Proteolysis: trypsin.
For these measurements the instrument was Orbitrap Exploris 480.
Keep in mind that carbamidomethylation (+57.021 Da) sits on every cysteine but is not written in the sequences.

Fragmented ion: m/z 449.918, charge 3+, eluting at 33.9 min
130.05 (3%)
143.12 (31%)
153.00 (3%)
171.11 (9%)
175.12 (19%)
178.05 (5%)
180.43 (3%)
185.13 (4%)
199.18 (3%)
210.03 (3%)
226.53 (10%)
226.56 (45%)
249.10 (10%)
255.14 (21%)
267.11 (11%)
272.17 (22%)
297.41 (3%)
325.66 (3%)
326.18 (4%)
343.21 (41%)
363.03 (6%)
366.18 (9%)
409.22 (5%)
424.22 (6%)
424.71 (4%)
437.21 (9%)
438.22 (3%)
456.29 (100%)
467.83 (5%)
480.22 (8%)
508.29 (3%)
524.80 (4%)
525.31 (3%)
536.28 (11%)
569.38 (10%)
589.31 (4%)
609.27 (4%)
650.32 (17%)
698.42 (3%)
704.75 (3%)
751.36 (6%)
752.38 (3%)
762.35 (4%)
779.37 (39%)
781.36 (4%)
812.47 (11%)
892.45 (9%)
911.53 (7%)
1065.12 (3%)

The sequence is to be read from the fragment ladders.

Precursor m/z = 449.918, charge = 3+, neutral mass = 1346.732 Da.

Beginning at water plus a proton (19.018), read the y ions from the C-terminus:
y1 175.12: +156.10 = R
y2 272.17: +97.05 = P
y3 343.21: +71.04 = A
y4 456.29: +113.08 = L/I
y5 569.38: +113.09 = L/I
y6 698.42: +129.04 = E
y7 812.47: +114.05 = N
y8 911.53: +99.06 = V
What is left from the last y ion to MH+: 436.21 = a gap that this step does not resolve

b series, reading in from the N-terminus, initial value a proton (1.007):
b2 171.11: +170.10 = tentatively A + V, or G + L/I, order unknown
b4 437.21: +266.10 = tentatively E + H, order unknown
b5 536.28: +99.07 = V
b6 650.32: +114.04 = N
b7 779.37: +129.05 = E
b8 892.45: +113.08 = L/I

So far the sequence reads (170.10 Da)(266.10 Da)VNELLAPR, with masses in place of the unread parts. Leu and Ile weigh the same, so both are written L.

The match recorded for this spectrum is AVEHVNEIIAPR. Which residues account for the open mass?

- AV: calculated 170.106, observed 170.10
- EH: calculated 266.102, observed 266.10
The peptide's calculated mass is 1346.731 Da.

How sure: 99%
Fragment ions: [(175.12, "y1"), (272.17, "y2"), (343.21, "y3"), (456.29, "y4"), (569.38, "y5"), (698.42, "y6"), (812.47, "y7"), (911.53, "y8"), (524.80, "y9 2+"), (589.31, "y10 2+"), (171.11, "b2"), (437.21, "b4"), (536.28, "b5"), (650.32, "b6"), (325.66, "b6 2+"), (779.37, "b7"), (892.45, "b8"), (255.14, "y2-NH3"), (326.18, "y3-NH3"), (762.35, "b7-NH3"), (438.22, "b8-NH3 2+"), (143.12, "a2"), (409.22, "a4"), (508.29, "a5"), (185.13, "int. IA"), (249.10, "int. EH-H2O"), (267.11, "int. EH"), (366.18, "int. VEH"), (480.22, "int. EHVN")]